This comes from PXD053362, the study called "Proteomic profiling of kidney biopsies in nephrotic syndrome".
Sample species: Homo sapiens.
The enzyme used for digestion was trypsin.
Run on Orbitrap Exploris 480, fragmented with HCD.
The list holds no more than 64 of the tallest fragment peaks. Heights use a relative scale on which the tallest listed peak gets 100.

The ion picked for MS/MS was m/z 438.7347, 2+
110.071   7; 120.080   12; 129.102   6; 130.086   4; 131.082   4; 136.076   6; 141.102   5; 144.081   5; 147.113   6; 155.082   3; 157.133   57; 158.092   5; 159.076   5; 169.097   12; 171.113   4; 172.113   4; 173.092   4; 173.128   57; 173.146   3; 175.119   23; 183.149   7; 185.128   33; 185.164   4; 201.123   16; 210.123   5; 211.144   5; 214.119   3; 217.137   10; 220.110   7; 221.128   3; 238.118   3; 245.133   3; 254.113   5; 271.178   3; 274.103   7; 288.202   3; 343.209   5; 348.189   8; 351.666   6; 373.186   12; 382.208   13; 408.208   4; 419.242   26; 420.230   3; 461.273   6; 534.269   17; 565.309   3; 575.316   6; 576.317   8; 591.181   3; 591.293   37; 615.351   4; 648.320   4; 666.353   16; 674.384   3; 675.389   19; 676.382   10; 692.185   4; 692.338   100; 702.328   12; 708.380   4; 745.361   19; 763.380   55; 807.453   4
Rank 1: LATGDMLR [99%]
Calculated mass: 875.4535 Da
Mass error: +1.5 ppm
Backbone bonds with an ion: 7 of 7
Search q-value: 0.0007
Species: Homo sapiens
Precursor neutral mass: 875.455 Da
Termini: one end was not made by the enzyme
Identified fragments: [(692.338, "y6"), (157.133, "a2"), (763.380, "y7"), (591.293, "y5"), (185.128, "b2"), (419.242, "y3"), (175.119, "y1"), (745.361, "y7-H2O"), (534.269, "y4"), (373.186, "y7-H2O(2+)"), (217.137, "int. ML-CO"), (274.103, "int. TGD"), (158.092, "y1-NH3"), (159.076, "int. TG"), (173.092, "int. AT"), (131.082, "int. TG-CO"), (245.133, "int. ML"), (271.178, "y2-NH3"), (288.202, "y2"), (155.082, "int. AT-H2O")]